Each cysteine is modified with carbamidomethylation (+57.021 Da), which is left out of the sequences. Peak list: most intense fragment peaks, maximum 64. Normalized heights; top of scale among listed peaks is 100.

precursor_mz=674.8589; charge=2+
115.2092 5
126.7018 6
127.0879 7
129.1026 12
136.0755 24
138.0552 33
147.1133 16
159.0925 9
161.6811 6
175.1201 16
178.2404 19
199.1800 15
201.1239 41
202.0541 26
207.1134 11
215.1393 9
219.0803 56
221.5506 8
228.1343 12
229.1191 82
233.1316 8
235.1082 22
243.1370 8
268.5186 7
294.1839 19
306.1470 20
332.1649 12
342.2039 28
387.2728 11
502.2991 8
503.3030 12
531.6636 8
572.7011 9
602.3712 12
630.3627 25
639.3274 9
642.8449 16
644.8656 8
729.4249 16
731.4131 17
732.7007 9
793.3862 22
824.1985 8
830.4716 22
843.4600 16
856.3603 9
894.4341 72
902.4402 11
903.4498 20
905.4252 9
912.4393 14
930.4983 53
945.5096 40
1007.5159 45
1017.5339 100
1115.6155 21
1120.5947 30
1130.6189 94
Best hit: VEIITNNAAEFK
Reliability: 0.99
PTMs: none
Elemental formula: C60H97N15O20
Calculated monoisotopic mass: 1347.7034 Da
Error: -0.1 ppm
Explained intensity: 29%
Bond coverage: 6 of 11
From protein: Alpha-mannosidase (aman-2, Q2PJ74)
Position in protein: 730-741
Protein's organism: Caenorhabditis elegans
Annotation: y1 (147.1133), y2 (294.1839), y7 (793.3862), y8 (894.4341), y9 (1007.5159), y10 (1120.5947), b2 (229.1191), b3 (342.2039), y1-H2O (129.1026), a2 (201.1239)
Apparently also in the isolation window: AM(+15.99)LSSNVQDLVR (2+), giving y1 (175.1201), b2 (219.0803), b3 (332.1649), y3 (387.2728), y4 (502.2991), y5 (630.3627), y6 (729.4249), y8 (930.4983), y9 (1017.5339), y10 (1130.6189)

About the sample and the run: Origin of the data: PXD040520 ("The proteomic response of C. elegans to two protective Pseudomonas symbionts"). Biological source: Caenorhabditis elegans. The sample: material: whole body; genotype: wild type; treatment: Pseudomonas lurida MYb11; time: 12 h post L4 (young adult); medium: peptone-free medium plates. Proteins were digested with trypsin. Recorded with HCD fragmentation (instrument: Orbitrap Fusion Lumos).